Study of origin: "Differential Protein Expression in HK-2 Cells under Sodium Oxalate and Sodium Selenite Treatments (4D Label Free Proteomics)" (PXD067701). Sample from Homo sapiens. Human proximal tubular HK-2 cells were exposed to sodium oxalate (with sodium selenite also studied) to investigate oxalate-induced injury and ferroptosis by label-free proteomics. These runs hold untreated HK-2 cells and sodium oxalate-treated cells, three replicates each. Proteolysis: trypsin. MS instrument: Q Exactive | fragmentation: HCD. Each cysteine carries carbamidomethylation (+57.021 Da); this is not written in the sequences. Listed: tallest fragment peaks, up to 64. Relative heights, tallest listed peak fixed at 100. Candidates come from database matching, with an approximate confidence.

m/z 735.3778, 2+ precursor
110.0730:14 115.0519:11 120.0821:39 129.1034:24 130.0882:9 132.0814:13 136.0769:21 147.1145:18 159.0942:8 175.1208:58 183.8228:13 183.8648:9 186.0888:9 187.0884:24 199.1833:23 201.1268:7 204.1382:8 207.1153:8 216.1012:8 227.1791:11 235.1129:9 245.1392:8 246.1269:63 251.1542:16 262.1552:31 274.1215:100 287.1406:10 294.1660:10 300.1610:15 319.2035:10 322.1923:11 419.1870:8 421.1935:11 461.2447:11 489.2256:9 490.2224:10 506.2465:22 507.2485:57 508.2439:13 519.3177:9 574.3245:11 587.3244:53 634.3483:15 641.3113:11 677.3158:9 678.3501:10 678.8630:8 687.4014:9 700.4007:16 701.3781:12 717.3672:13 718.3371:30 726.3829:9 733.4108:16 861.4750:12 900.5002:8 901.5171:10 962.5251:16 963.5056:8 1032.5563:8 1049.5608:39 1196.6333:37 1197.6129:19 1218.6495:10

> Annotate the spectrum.
274.1215 -> b2 | 246.1269 -> a2 | 120.0821 -> imm(F) | 1049.5608 -> y10 | 1196.6333 -> y11 | 129.1034 -> y1-H2O | 147.1145 -> y1 | 733.4108 -> y7 | 962.5251 -> y9 | 634.3483 -> y6 | 861.4750 -> y8 | 421.1935 -> b3 | 319.2035 -> y3 | 490.2224 -> b4-H2O | 726.3829 -> prec-H2O++ | 519.3177 -> y5 | 130.0882 -> y1-NH3 | 159.0942 -> imm(W)

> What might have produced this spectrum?
1. SWFSTQVDTVATK 99%

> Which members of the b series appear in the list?
b2 and b3.

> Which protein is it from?
Amino acid transporter heavy chain SLC3A2 (SLC3A2, P08195), residues 317 to 329.

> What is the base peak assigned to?
The peak at m/z 274.1215 is assigned to b2, which represents the first 2 residues (SW), charge 1+.